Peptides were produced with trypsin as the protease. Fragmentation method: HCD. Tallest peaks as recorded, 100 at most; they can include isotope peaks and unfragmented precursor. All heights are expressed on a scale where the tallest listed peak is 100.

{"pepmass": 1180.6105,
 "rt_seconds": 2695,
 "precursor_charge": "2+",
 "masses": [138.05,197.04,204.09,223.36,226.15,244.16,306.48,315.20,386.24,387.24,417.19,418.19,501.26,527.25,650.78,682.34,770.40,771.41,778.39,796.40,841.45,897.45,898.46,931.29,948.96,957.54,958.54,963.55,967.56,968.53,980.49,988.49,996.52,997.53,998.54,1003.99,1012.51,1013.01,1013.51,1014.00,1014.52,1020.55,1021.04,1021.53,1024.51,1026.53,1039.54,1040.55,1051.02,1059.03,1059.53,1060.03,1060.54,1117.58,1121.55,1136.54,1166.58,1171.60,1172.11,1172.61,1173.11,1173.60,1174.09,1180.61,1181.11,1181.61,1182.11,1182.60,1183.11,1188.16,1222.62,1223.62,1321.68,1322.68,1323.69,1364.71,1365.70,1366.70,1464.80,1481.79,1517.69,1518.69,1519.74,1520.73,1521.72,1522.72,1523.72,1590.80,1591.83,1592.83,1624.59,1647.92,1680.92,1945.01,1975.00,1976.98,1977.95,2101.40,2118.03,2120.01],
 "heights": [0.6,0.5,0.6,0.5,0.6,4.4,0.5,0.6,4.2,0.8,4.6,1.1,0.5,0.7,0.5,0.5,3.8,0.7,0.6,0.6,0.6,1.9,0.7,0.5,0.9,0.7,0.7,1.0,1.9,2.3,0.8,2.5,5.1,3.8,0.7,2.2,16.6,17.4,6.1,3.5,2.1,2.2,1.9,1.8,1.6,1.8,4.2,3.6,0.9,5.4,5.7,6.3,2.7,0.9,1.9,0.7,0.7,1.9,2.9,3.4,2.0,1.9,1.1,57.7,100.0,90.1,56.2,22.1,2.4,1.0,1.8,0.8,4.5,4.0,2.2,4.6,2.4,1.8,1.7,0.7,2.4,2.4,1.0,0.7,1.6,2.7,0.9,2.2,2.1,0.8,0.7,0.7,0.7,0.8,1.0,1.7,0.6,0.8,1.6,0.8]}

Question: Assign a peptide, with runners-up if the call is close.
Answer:
- RMEPPASKVPEVPTAPATDAAPK [99%]

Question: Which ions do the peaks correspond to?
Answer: 226.15: y2-H2O; 244.16: y2; 315.20: y3; 386.24: y4; 387.24: y4 M+1; 417.19: b3; 418.19: b3 M+1; 501.26: y5; 527.25: int PATDAA; 770.40: y8; 771.41: y8 M+1; 897.45: b8; 898.46: b8 M+1; 968.53: a9; 996.52: b9; 997.53: b9 M+1; 998.54: b9 M+2; 1021.53: y11-H2O; 1039.54: y11; 1040.55: y11 M+1; 1059.03: b21²⁺; 1059.53: b21²⁺ M+1; 1060.03: b21²⁺ M+2; 1060.54: b21²⁺ M+3; 1171.60: precursor-H2O²⁺; 1180.61: precursor²⁺; 1181.11: precursor²⁺ M+1; 1181.61: precursor²⁺ M+2; 1182.11: precursor²⁺ M+3; 1222.62: b11; 1223.62: b11 M+1; 1321.68: b12; 1322.68: b12 M+1; 1323.69: b12 M+2; 1364.71: y14; 1365.70: y14 M+1; 1366.70: y14 M+2; 1975.00: b19

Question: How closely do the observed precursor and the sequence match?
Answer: Referenced to the computed m/z of 1180.6176, the error is -6.0 ppm.

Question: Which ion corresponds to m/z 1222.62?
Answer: m/z 1222.62 is assigned as b11, that is, the first 11 residues (RMEPPASKVPE), charge 1+.